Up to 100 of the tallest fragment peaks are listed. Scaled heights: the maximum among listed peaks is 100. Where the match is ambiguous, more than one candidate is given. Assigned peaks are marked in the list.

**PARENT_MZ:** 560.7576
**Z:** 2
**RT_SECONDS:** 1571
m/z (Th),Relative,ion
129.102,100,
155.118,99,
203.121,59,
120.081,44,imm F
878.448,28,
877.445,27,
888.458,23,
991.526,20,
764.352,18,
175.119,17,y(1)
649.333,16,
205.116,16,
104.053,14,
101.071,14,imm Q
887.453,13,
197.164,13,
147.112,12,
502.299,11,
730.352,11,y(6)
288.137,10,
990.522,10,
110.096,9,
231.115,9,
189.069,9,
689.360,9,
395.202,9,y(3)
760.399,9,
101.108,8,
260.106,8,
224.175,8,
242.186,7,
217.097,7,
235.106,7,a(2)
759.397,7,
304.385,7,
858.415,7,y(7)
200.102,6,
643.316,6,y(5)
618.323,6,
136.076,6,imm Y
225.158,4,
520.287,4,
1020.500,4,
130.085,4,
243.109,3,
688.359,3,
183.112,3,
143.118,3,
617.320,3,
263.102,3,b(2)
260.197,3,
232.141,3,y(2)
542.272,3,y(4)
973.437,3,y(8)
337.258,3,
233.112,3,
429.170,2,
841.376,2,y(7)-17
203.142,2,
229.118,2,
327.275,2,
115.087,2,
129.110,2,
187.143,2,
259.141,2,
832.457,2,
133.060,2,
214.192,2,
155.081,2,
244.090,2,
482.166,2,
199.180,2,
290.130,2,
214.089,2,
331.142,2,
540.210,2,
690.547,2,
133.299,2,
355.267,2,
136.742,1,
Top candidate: FDQSTFYGR 90%
Mods: none
Monoisotopic mass: 1119.4985 Da
Backbone bonds with an ion: 8 of 8
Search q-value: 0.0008
Protein match: Sidoreflexin (PCOR1329_LOCUS58042, A0ABN9VII3)
Observed mass: 1119.501 Da

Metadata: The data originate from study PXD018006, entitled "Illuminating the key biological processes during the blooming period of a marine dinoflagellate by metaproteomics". Organism: Prorocentrum donghaiense. Recorded for this sample: material: cells (field phytoplankton); setting: coastal sea, dinoflagellate bloom area; extract: tryptic peptides, high-pH reversed-phase fraction. The proteins were cleaved with trypsin. Fragmentation: HCD; instrument: Q Exactive HF.